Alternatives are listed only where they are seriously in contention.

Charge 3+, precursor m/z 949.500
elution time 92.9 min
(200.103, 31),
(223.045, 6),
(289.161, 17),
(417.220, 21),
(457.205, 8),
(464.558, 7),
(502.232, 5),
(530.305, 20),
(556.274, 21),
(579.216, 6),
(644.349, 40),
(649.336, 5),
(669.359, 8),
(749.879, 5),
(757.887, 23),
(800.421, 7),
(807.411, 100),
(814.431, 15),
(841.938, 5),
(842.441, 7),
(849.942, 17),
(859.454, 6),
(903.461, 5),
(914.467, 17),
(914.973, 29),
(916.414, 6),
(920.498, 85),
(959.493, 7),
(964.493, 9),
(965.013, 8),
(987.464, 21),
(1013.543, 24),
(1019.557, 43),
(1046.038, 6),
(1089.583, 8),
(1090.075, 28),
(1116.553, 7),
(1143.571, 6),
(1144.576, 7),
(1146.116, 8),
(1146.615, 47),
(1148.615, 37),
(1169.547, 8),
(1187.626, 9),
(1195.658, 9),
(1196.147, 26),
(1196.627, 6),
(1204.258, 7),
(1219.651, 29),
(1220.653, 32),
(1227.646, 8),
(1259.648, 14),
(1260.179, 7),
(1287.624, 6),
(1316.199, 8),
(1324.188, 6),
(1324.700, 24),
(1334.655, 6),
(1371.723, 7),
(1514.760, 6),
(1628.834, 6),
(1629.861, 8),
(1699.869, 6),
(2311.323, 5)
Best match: AQEQVLSTRPFADALAQ[Deamidated]VLYNLQNR, probability 99%
Modifications: deamidation on Q17
Calculated monoisotopic mass: 2845.4723 Da
Explained intensity: 65%
Backbone bonds with an ion: 16 of 24
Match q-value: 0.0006
Source protein: ATP synthase gamma chain (atpG, P17253)
Location: 35-59
Observed mass: 2845.478 Da
Residues the ladder does not order: A1-Q2, E3-Q4, T8-R9, P10-A14, N24-R25
Marked peaks: y6 807.411; y7 920.498; y8 1019.557; y5 644.349; y9 1148.615; y10 isotope 1220.653; b2 200.103; y10 1219.651; b17++ isotope 914.973; b9 1013.543; b14++ 757.887; y3 417.220; b5 556.274; y4 530.305; b17++ 914.467; y2 289.161; b16++ 849.942; b15++ 814.431; y21++ 1195.658; y19++ 1089.583; b4 457.205; b6 669.359; y20++ 1146.116; b14 1514.760; y18++ 1046.038; y23++ 1324.188; y7-NH3 903.461; internal PFADA 502.232

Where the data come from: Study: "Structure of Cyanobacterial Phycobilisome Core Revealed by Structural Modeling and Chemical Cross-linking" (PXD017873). Taxonomy: Synechocystis sp. PCC 6803 substr. GT-S. Sample details: treatment: BS3 chemical cross-linking. For digestion, trypsin was used. The instrument used was Q Exactive HF.